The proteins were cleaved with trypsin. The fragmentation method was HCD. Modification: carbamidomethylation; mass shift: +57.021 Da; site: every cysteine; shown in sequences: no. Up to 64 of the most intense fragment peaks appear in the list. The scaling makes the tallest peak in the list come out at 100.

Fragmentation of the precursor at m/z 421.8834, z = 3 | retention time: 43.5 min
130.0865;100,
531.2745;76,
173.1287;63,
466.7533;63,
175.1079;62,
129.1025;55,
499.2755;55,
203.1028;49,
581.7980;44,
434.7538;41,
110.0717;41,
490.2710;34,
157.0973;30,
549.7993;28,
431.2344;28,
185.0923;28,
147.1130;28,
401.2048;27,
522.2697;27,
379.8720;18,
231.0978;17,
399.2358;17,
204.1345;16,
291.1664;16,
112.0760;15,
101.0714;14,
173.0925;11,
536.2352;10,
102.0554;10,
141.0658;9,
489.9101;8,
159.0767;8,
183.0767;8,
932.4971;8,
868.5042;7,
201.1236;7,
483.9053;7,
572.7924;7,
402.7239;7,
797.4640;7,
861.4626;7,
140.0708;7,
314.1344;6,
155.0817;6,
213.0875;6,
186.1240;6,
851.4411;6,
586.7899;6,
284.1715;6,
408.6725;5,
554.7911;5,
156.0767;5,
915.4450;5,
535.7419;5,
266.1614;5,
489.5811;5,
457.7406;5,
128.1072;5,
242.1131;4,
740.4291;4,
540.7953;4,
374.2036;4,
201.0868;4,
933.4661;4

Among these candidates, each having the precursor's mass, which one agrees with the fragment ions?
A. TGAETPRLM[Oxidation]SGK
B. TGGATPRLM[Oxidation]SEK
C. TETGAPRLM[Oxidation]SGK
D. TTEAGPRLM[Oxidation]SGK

D
The number of matched b and y ions is 6 for A, 3 for B, 8 for C and 11 for D.

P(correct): 0.99
Peak assignments:
imm E 102.0554
y1-H2O+ 129.1025
y1-NH3+ 130.0865
y1+ 147.1130
internal GP 155.0817
internal EA-CO 173.0925
a2+ 175.1079
internal EA-H2O 183.0767
b2-H2O+ 185.0923
y2-H2O+ 186.1240
internal EA 201.0868
b2+ 203.1028
y2+ 204.1345
internal TE-H2O 213.0875
internal TE 231.0978
y3+ 291.1664
b3-H2O+ 314.1344
y4-CH4SO+ 374.2036
y8-CH4SO++ 399.2358
y7++ 402.7239
y8++ 431.2344
y9-CH4SO++ 434.7538
y9++ 466.7533
y10-CH4SO++ 499.2755
y10-H2O++ 522.2697
y10++ 531.2745
y11-CH4SO++ 549.7993
y11-H2O++ 572.7924
y11++ 581.7980
y8-CH4SO+ 797.4640
y8+ 861.4626
y9-CH4SO+ 868.5042
y9+ 932.4971